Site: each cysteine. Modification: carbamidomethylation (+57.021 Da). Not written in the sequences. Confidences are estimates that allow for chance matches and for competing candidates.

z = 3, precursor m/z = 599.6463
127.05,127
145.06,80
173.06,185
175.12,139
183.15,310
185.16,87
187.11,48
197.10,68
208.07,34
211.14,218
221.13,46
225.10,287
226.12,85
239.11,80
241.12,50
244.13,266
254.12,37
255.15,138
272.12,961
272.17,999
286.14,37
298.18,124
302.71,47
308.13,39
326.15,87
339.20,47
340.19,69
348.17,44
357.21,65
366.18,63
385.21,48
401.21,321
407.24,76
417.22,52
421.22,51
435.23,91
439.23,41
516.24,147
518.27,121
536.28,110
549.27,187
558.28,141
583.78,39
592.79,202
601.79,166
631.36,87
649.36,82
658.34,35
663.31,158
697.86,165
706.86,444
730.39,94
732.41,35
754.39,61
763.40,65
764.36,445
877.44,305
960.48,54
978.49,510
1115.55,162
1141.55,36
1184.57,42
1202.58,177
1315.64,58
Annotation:
y1 +R: 175.12
y2 +P: 272.17
y3 +E: 401.21
y4 +D: 516.24
y5 +F: 663.31
y6 +T: 764.36
y7 +I: 877.44
y8 +T: 978.49
y9 +H: 1115.55
y9(2+): 558.28
y10 +S: 1202.58
y10(2+): 601.79
y11(2+) +L: 658.34
y12(2+) +P: 706.86
y13(2+) +L: 763.40
b2 +GD: 173.06
b3 +V: 272.12
b4 +L: 385.21
y2-17: 255.15
y8-18: 960.48
y9-18(2+): 549.27
y10-18: 1184.57
y10-18(2+): 592.79
y12-18(2+): 697.86
y13-18(2+): 754.39
b3-18: 254.12
a2: 145.06
a3: 244.13
a4: 357.21
int(LP-28): 183.15
int(SH-28): 197.10
int(LP): 211.14
int(SH): 225.10
int(HT): 239.11
int(PLS): 298.18
int(SHT-18): 308.13
int(SHT): 326.15
int(PLSH): 435.23
int(LSHT): 439.23
int(PLSHT): 536.28
Call: GDVLPLSHTITFDEPR [99%]
Molecular formula: C80H125N21O26; Calculated mass: 1795.9105 Da; Protein: Large ribosomal subunit protein eL13 (rpl-13, P91128); Position in protein: 152-167; Species: Caenorhabditis elegans; Observed mass: 1795.917 Da; Stretches of unproven order: G1-D2

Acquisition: The study's record names Caenorhabditis elegans and Homo sapiens. The protease used was trypsin. Instrument = Q Exactive HF; fragmentation = HCD.